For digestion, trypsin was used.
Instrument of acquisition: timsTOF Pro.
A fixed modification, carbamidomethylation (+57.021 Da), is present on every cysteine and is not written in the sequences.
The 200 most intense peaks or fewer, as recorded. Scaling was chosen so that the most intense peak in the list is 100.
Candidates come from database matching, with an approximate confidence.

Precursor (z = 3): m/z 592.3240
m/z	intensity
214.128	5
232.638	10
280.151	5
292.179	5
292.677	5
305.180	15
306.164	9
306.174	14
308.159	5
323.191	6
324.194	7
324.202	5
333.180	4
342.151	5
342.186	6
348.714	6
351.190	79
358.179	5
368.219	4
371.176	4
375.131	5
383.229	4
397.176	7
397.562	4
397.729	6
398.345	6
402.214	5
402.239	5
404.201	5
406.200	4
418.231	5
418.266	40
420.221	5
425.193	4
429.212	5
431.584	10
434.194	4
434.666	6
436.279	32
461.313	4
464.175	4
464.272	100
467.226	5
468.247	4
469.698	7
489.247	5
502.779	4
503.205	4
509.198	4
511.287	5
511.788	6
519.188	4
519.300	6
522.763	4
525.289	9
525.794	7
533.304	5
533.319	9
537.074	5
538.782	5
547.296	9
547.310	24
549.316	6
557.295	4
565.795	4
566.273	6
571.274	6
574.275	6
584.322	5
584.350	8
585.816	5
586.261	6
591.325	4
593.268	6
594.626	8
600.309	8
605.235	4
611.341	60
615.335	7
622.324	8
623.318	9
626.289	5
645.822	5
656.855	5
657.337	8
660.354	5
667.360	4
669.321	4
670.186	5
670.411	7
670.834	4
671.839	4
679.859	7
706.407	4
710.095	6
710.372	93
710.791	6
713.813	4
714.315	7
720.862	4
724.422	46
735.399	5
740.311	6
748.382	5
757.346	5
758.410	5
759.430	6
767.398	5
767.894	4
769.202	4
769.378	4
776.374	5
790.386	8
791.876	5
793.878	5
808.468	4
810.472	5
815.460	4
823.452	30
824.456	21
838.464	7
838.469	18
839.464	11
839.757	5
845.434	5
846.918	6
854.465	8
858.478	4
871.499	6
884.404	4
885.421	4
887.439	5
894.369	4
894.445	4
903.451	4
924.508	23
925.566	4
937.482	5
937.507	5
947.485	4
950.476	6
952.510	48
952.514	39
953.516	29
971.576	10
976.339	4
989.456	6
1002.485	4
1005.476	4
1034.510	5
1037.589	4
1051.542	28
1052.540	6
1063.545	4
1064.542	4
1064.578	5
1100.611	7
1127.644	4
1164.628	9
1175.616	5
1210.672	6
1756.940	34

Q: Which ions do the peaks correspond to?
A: 305.180 y3 | 418.266 y4 | 547.310 y5 | 710.372 y6 | 823.452 y7 | 937.507 y8 | 1051.542 y9 | 1164.628 y10 | 214.128 b2 | 351.190 b3 | 464.272 b4 | 232.638 b4++ | 611.341 b5 | 306.174 b5++ | 724.422 b6 | 838.469 b7 | 952.510 b8 | 533.304 b9++ | 1034.510 y9-NH3 | 333.180 b3-H2O | 706.407 b6-H2O | 468.247 b8-NH3++ | 670.834 b11-NH3++ | 323.191 a3 | 436.279 a4 | 810.472 a7 | 406.200 internal IYE | 489.247 internal FLNN | 824.456 y7 isotope | 953.516 b8 isotope | 1052.540 y9 isotope

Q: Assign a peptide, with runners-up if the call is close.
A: RGHIFLNNIYELTGK
Certainty: very strong, 99%